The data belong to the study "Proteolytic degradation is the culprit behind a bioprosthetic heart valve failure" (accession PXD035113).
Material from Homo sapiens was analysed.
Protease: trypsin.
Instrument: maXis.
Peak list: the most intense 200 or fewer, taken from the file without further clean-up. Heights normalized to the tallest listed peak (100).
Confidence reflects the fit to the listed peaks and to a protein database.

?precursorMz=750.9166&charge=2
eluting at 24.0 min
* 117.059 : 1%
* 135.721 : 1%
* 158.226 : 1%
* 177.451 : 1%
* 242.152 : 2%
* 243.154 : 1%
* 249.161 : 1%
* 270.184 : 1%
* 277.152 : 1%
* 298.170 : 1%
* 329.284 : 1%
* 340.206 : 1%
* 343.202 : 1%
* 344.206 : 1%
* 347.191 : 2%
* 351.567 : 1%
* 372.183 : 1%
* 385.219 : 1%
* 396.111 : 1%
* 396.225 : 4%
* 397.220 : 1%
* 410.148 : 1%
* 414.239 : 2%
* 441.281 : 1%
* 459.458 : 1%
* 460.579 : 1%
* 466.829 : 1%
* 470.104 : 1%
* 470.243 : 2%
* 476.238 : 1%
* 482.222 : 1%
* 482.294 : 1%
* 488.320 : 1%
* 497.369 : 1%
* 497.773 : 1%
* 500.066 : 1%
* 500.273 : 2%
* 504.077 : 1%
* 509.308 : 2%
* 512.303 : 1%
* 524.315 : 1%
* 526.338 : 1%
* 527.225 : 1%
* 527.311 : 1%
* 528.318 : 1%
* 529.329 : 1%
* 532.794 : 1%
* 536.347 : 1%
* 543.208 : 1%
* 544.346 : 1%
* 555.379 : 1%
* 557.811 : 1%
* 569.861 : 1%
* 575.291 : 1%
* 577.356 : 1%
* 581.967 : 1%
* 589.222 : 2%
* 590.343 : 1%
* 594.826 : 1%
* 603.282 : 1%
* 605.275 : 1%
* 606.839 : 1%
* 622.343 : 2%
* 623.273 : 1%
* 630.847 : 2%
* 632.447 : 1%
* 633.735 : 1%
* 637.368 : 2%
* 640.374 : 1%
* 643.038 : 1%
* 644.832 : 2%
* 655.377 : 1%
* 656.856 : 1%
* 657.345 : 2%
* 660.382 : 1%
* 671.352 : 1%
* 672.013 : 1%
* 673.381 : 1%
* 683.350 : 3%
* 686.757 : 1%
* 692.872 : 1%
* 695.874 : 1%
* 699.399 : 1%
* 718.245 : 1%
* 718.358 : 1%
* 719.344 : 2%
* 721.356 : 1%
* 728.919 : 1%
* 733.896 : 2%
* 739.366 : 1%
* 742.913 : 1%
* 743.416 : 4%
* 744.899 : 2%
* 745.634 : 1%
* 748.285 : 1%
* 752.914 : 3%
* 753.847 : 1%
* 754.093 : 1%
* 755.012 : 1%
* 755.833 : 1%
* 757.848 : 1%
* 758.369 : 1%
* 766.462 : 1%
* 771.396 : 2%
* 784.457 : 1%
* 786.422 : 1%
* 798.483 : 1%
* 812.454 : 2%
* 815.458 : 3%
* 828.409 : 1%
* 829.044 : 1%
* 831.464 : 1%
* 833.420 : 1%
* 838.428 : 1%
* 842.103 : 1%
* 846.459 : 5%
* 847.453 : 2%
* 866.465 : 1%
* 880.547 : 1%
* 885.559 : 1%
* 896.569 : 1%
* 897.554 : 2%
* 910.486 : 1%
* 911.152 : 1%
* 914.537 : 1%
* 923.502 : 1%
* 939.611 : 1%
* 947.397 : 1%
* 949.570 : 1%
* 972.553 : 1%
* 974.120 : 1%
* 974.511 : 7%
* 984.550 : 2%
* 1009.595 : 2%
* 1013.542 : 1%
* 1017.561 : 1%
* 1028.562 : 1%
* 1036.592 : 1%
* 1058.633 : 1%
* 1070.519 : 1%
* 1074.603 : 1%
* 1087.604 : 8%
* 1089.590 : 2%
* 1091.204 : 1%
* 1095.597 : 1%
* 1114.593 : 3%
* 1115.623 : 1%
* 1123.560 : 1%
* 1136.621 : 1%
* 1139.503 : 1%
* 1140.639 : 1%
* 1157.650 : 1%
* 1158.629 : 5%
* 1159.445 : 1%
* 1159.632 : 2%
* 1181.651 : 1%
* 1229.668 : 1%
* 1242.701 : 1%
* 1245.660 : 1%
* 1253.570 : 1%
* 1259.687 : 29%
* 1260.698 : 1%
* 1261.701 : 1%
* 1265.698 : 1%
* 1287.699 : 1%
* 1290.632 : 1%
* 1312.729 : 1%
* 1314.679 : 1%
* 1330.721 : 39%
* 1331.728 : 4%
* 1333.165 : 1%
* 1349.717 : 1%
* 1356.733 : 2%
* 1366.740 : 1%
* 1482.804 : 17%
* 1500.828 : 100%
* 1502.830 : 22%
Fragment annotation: 242.152 [b2] | 343.202 [b3] | 344.206 [b3 13C] | 347.191 [y3] | 396.225 [b4-H2O] | 414.239 [b4] | 441.281 [int ALQK] | 476.238 [y4] | 500.273 [int KLEE] | 509.308 [b5-H2O] | 527.311 [b5] | 528.318 [b5 13C] | 605.275 [y5] | 637.368 [b6-H2O] | 655.377 [b6] | 656.856 [y12-H2O++] | 657.345 [y12-NH3++] | 718.358 [y6] | 846.459 [y7] | 896.569 [b8] | 974.511 [y8] | 1087.604 [y9] | 1136.621 [b10-H2O] | 1140.639 [y10-H2O] | 1158.629 [y10] | 1159.632 [y10 13C] | 1259.687 [y11] | 1260.698 [y11 13C] | 1261.701 [y11 13C2] | 1312.729 [y12-H2O] | 1330.721 [y12] | 1331.728 [y12 13C] | 1500.828 [p]
Interpretation: [Carbamidomethyl]-LATALQKLEEAEK
Probability: 0.80
Other possibilities: something unlisted (0.20)
Neutral mass: 1499.819 Da